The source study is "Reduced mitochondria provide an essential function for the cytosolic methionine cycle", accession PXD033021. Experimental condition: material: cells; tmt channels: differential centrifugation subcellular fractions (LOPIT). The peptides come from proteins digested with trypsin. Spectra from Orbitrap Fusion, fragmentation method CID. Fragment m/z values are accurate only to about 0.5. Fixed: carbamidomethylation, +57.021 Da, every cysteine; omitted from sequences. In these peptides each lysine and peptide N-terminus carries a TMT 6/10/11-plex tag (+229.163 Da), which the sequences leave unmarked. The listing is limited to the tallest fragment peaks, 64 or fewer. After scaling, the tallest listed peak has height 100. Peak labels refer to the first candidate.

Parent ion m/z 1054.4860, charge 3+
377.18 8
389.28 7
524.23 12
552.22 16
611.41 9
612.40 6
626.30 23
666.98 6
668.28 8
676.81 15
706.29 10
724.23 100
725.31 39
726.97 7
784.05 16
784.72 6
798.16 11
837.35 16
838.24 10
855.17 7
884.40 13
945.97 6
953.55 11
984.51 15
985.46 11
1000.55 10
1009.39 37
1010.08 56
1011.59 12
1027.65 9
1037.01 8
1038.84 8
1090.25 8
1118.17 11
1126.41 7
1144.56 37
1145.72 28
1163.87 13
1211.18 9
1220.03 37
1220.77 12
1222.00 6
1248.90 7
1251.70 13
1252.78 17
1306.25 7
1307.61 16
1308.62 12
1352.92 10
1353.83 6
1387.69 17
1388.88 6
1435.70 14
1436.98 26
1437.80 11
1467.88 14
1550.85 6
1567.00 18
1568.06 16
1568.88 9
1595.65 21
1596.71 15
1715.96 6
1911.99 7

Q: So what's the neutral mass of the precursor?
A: Multiplying (m/z − 1.00728) by 3 gives a neutral mass of 3160.436 Da.

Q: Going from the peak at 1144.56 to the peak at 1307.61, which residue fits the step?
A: Gap: 163.05 | Match: tyrosine (Y) | Residue mass: 163.06

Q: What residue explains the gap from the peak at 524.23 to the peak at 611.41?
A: Subtraction gives 87.18, which matches the residue mass of serine (S) (87.03).

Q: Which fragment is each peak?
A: [(389.28, "y_3+ +VDR"), (552.22, "y_4+ +Y"), (724.23, "y_6+ +GD"), (837.35, "y_7+ +L"), (984.51, "y_8+ +F"), (1144.56, "y_9+ +C"), (1307.61, "y_10+ +Y"), (1435.70, "y_11+ +Q"), (1595.65, "y_12+ +C"), (798.16, "y_12++"), (377.18, "b_1+ +F"), (524.23, "b_2+ +F"), (611.41, "b_3+ +S"), (884.40, "b_5+ +LC"), (1251.70, "b_9+"), (1352.92, "b_10+ +T"), (1467.88, "b_11+ +D"), (1567.00, "b_12+ +V"), (784.05, "b_12++"), (1009.39, "b_15++ +CQY"), (1436.98, "b_22++"), (1126.41, "y_9-H2O+"), (855.17, "b_13-H2O++"), (1000.55, "b_15-H2O++"), (1027.65, "a_7+"), (706.29, "y_6-H2O+ or b_4-H2O+"), (725.31, "y_6+ M+1"), (838.24, "y_7+ M+1"), (985.46, "y_8+ M+1"), (1145.72, "y_9+ M+1"), (1308.62, "y_10+ M+1"), (1353.83, "b_10+ M+1"), (1568.06, "b_12+ M+1"), (1596.71, "y_12+ M+1")]

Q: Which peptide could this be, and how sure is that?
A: FFSLCGNPVTDVCQYCFLGDYVDR (confident)